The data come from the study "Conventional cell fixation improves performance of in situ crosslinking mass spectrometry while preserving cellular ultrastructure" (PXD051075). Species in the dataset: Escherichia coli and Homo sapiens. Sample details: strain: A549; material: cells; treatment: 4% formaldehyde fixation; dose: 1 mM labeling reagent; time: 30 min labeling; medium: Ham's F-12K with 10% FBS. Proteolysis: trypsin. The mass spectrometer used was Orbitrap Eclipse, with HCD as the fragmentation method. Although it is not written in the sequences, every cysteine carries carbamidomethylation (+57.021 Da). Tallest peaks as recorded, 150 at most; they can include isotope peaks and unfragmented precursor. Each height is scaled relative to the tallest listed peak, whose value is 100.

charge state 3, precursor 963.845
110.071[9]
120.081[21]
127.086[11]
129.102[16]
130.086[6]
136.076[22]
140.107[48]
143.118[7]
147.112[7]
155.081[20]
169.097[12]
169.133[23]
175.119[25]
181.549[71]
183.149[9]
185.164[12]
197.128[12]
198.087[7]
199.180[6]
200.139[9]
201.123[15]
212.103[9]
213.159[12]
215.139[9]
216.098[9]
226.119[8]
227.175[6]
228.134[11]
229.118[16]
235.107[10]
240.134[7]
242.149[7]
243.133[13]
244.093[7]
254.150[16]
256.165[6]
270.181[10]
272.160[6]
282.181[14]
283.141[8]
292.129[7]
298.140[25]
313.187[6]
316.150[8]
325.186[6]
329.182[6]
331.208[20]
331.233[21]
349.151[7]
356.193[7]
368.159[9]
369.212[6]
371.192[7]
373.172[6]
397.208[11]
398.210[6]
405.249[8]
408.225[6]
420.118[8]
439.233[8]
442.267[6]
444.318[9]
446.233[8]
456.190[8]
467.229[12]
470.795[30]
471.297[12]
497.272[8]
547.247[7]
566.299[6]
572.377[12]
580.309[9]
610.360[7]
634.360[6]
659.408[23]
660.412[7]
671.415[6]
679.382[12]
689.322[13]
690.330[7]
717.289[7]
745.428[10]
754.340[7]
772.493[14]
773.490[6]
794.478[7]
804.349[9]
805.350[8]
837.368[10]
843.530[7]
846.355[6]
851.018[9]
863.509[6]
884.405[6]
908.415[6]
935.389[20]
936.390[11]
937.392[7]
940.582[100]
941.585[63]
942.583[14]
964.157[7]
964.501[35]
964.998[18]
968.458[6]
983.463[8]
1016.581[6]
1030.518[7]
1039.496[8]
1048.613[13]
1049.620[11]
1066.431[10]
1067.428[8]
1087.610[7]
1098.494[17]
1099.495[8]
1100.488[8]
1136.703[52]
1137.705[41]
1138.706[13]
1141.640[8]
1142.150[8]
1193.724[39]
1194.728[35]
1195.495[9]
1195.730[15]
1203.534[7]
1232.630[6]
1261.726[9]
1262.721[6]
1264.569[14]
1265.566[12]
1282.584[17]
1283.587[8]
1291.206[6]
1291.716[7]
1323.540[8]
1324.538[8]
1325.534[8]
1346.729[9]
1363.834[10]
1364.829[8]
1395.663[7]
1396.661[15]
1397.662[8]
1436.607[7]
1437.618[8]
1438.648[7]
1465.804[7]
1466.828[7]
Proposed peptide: IVGYFVSGCDPSIMGIGPVPAISGALK[+56.0262]K
Conf.: 90%
Calculated mass: 2888.5180 Da | Intensity explained: 47% | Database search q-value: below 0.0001 | Source protein: 3-ketoacyl-CoA thiolase, mitochondrial (ACAA2, P42765) | Species: Homo sapiens
Explained peaks:
940.582: y9
941.585: y9 M+1
1136.703: y11
1137.705: y11 M+1
1193.724: y12
1194.728: y12 M+1
470.795: y9++
659.408: y6
136.076: immonium Y
331.233: y2
120.081: immonium F
1282.584: b12
1098.494: b10
254.150: int GPV
129.102: y1-H2O
1195.730: y12 M+2
942.583: y9 M+2
1264.569: b12-H2O
282.181: int PAI
772.493: y7
1138.706: y11 M+2
213.159: b2
471.297: y9++ M+1
572.377: y5
185.164: a2
679.382: b6
467.229: int VGYF
1265.566: b12-H2O M+1
228.134: int GIG
270.181: b3
1363.834: y14
216.098: int SGA
580.309: b5
368.159: int GYF
444.318: y3
1283.587: b12 M+1
1364.829: y14 M+1
497.272: int PAISGA
983.463: b9
420.118: int SGCD
1099.495: b10 M+1
242.149: int GAL
660.412: y6 M+1
147.112: y1
843.530: y8
198.087: int SGA-H2O
1395.663: b13
272.160: int AIS
773.490: y7 M+1
369.212: int PAIS
325.186: int GIGP
130.086: y1-NH3
329.182: int AISG